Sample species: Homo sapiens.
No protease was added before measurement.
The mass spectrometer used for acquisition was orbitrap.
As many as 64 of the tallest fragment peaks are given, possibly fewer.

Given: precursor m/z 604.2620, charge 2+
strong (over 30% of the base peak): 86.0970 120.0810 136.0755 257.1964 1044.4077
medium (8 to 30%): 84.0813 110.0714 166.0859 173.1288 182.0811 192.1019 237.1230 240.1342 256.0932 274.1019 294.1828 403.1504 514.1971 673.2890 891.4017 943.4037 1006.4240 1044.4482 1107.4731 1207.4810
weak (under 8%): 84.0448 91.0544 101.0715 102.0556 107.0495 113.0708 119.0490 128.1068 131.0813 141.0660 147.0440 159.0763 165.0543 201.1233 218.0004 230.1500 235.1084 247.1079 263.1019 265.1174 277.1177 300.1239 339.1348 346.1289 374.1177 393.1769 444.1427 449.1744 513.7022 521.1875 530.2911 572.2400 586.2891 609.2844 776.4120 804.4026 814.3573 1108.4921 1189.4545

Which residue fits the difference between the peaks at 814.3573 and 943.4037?
The two peaks differ by 129.0464; this matches glutamate (E), residue mass 129.0426.

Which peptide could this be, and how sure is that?
#1 YTEDEFEKF (very high)

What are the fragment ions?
{"Imm-E-H2O": 84.0448, "Imm-K-NH3": 84.0813, "Imm-E": 102.0556, "Imm-F": 120.0810, "Imm-Y": 136.0755, "y1": 166.0859, "a2": 237.1230, "b2-H2O": 247.1079, "b2": 265.1174, "y2": 294.1828, "EDE internal": 374.1177, "EDEF internal": 521.1875, "y6": 814.3573, "y7": 943.4037, "y8": 1044.4482}

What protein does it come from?
ATP-dependent RNA helicase DHX33 (DHX33, Q9H6R0), residues 418 to 426.

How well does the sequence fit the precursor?
The mass error is +1.1 ppm, as the calculated m/z is 604.2613.

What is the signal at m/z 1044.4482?
m/z 1044.4482 represents y8, namely the last 8 residues (TEDEFEKF), charge 1+.

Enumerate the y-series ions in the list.
y1, y2, y6, y7 and y8.